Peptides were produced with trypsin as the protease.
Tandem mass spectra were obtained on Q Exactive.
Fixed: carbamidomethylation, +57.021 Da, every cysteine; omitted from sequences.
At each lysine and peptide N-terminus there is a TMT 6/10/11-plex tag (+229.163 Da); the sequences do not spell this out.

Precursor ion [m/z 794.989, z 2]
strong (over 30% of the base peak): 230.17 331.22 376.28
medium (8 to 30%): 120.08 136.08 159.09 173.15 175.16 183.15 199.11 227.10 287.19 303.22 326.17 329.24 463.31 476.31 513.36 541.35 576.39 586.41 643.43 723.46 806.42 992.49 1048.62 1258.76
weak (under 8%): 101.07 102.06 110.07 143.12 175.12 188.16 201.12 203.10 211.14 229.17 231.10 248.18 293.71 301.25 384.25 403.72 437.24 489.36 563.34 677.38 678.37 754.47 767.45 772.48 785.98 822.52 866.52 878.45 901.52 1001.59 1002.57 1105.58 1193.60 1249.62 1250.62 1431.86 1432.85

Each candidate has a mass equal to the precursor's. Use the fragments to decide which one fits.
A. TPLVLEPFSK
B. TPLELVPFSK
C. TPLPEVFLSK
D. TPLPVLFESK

TPLPEVFLSK, labeled C. A count of matched b and y ions gives 6 for A, 6 for B, 11 for C and 6 for D.

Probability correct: 99%
Peak annotations: 102.06 -> imm. E, 120.08 -> imm. F, 230.17 -> cleaved tag, 303.22 -> a1, 326.17 -> PEV internal, 331.22 -> b1, 376.28 -> y1, 437.24 -> PLPE internal, 463.31 -> y2, 513.36 -> a3, 541.35 -> b3, 576.39 -> y3, 723.46 -> y4, 767.45 -> b5, 785.98 -> prec-H2O++, 822.52 -> y5, 866.52 -> b6, 1048.62 -> y7, 1258.76 -> y9